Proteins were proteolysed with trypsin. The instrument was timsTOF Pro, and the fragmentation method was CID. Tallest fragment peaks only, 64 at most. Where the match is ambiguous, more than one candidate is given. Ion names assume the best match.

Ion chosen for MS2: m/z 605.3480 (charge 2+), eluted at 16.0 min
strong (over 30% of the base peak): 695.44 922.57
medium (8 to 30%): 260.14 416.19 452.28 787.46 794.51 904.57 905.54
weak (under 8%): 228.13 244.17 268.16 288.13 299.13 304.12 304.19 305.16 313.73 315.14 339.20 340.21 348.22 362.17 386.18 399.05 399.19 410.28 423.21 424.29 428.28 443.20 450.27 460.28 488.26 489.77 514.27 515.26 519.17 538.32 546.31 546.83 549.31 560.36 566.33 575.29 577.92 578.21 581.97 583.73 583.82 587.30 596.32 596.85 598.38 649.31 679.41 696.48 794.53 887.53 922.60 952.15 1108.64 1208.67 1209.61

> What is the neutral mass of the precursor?
1208.681 Da = 2 × (m/z − 1.00728).

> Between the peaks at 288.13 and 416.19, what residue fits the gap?
The separation is 128.06, consistent with glutamine (Q) at residue mass 128.06.

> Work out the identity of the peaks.
244.17  y2+ +PK
428.28  y4+ +AL
598.38  y6+ +GI
695.44  y7+ +P
348.22  y7++
794.51  y8+ +V
922.57  y9+ +Q
1108.64  y10+ +W
288.13  b2+ +TW
416.19  b3+ +Q
515.26  b4+ +V
905.54  y9-NH3+
546.31  y10-NH3++
260.14  a2+
596.85  prec-NH3++
228.13  QV internal
268.16  PGI internal
315.14  WQ internal
452.28  PGIAL internal

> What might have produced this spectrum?
TWQVPGIALPK (confidence 99%)

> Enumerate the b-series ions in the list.
b2, b3 and b4.

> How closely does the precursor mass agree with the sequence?
Error in ppm: -8.5 (calculated m/z 605.3531).

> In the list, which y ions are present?
y2, y4, y6, y7, y8, y9 and y10.